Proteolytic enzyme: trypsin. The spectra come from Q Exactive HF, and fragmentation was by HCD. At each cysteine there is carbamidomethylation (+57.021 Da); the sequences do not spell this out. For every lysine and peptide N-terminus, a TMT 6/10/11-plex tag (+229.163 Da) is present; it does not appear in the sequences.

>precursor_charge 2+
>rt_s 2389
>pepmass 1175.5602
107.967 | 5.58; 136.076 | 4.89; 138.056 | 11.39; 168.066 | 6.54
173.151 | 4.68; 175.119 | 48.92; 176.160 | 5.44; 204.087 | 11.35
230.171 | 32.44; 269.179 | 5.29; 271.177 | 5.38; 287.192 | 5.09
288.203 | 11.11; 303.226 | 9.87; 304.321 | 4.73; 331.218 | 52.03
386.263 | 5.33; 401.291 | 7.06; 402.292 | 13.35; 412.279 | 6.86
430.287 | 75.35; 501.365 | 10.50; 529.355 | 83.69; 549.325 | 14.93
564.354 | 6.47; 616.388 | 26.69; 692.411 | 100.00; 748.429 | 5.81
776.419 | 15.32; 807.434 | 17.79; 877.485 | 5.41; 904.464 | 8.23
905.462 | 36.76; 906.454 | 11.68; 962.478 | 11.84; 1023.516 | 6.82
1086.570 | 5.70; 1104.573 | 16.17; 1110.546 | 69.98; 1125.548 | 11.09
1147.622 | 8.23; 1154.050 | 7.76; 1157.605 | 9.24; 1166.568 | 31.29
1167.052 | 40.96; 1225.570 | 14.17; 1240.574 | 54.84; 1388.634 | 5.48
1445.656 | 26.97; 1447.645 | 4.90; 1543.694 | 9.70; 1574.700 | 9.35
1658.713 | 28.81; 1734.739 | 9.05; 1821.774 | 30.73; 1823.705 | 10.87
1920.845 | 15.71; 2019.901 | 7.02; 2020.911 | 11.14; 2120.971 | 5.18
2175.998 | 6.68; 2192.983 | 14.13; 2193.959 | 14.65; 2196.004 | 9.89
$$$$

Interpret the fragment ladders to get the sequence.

The precursor ion at m/z 1175.5602 carries charge 2+, so its neutral mass is 2349.106 Da.

Reading from the C-terminal end, the y series starts at water plus a proton (19.018):
y1 175.119: +156.101 = R
y2 288.203: +113.084 = L/I
y3 401.291: +113.088 = L/I
y4 564.354: +163.063 = Y
y5 692.411: +128.057 = Q
y6 807.434: +115.023 = D
y8 1023.516: +216.082 = a gap that fits D + T, or E + S (order open)
y9 1110.546: +87.030 = S
y10 1225.570: +115.024 = D
y11 1388.634: +163.064 = Y
y12 1445.656: +57.022 = G
y13 1574.700: +129.044 = E
y14 1734.739: +160.039 = C(+57.02)
y15 1821.774: +87.035 = S
y16 1920.845: +99.071 = V
y17 2019.901: +99.056 = V
Gap from the last y ion to MH+: 330.21 = T with the terminal +229.16

b series, N-terminal end first, starting from the mass of a proton (1.007):
b1 331.218: +330.211 = T with the terminal +229.16
b2 430.287: +99.069 = V
b3 529.355: +99.068 = V
b4 616.388: +87.033 = S
b5 776.419: +160.031 = C(+57.02)
b6 905.462: +129.043 = E
b7 962.478: +57.016 = G
b8 1125.548: +163.070 = Y
b9 1240.574: +115.026 = D
b(n) 1543.694: +303.120 = a gap that fits M(+15.99) + R (order open)
b(n) 1658.713: +115.019 = D
b(n) 2175.998: +517.285 = a gap that fits C(+57.02) + K(+229.16) (order open)
Delta (MH+ - H2O - last b): 156.10 = R

Partial sequence: TVVSCEGYDS(216.082 Da)DQYLLR. L stands for leucine or isoleucine, which have the same mass.

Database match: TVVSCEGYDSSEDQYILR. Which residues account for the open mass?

- SE: calculated 216.075, observed 216.082
Its calculated mass is 2349.100 Da, and the precursor gives 2349.106.

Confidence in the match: 99%
Fragment annotation: 136.076 Y immonium; 175.119 y1+; 230.171 tag ion; 271.177 y2-NH3+; 288.203 y2+; 303.226 a1+; 331.218 b1+; 401.291 y3+; 402.292 a2+; 412.279 b2-H2O+; 430.287 b2+; 501.365 a3+; 529.355 b3+; 564.354 y4+; 616.388 b4+; 692.411 y5+; 748.429 a5+; 776.419 b5+; 807.434 y6+; 905.462 b6+; 962.478 b7+; 1023.516 y8+; 1110.546 y9+; 1125.548 b8+; 1167.052 parent-NH3++; 1225.570 y10+; 1240.574 b9+; 1388.634 y11+; 1445.656 y12+; 1543.694 b12+; 1574.700 y13+; 1658.713 b13+; 1734.739 y14+; 1821.774 y15+; 1920.845 y16+; 2019.901 y17+; 2020.911 y17+ M+1; 2175.998 b17+